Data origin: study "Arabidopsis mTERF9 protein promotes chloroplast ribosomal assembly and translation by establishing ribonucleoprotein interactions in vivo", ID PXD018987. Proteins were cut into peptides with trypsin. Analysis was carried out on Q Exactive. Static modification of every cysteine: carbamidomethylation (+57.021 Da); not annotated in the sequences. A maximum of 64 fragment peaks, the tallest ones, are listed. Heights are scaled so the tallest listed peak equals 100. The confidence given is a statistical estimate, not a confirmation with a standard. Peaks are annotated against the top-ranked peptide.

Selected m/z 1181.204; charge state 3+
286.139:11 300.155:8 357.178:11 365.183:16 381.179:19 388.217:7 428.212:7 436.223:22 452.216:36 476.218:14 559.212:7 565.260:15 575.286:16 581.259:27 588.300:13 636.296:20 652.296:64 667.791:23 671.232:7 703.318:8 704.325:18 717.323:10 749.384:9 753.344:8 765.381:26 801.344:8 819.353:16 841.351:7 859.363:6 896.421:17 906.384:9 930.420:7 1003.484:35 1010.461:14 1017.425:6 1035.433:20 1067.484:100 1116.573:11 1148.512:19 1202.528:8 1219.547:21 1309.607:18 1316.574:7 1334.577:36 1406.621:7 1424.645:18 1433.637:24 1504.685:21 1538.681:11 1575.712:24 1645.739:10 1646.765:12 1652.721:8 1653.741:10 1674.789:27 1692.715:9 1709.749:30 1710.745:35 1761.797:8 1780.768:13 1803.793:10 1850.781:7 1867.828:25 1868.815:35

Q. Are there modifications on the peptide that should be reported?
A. Yes. To report: oxidation on M32.

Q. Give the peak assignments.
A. 286.14 internal-ADV, 300.16 internal-LAD, 357.18 internal-ADVA, 381.18 y3, 388.22 y4-CH4SO, 452.22 y4, 476.22 b4, 575.29 b5, 581.26 y5, 588.30 y6-CH4SO, 652.30 y6, 667.79 b12^2, 704.33 b6, 717.32 b13^2, 765.38 y7, 801.34 b7-H2O, 819.35 b7, 896.42 y8, 906.38 b8, 1003.48 y10-CH4SO, 1010.46 y9, 1017.43 b9-H2O, 1035.43 b9, 1067.48 y10, 1116.57 y11-CH4SO, 1148.51 b10, 1202.53 b11-NH3, 1219.55 b11, 1309.61 y12, 1316.57 b12-H2O, 1334.58 b12, 1406.62 y13-H2O, 1424.65 y13, 1433.64 b13, 1504.69 b14, 1538.68 y14, 1575.71 b15, 1645.74 b32-H2O^2, 1652.72 y15, 1653.74 y32-NH3^2, 1674.79 b16, 1692.72 y16-NH3, 1709.75 y16, 1710.75 y16 iso1, 1780.77 y17, 1850.78 y18-NH3, 1867.83 y18

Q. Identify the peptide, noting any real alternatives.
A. MSKEVEDSELADVAAVSAGNNDEIGNMIAEAM[+15.9949]SK (prob. 95%)

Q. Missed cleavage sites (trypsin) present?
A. 1 skipped, after K3.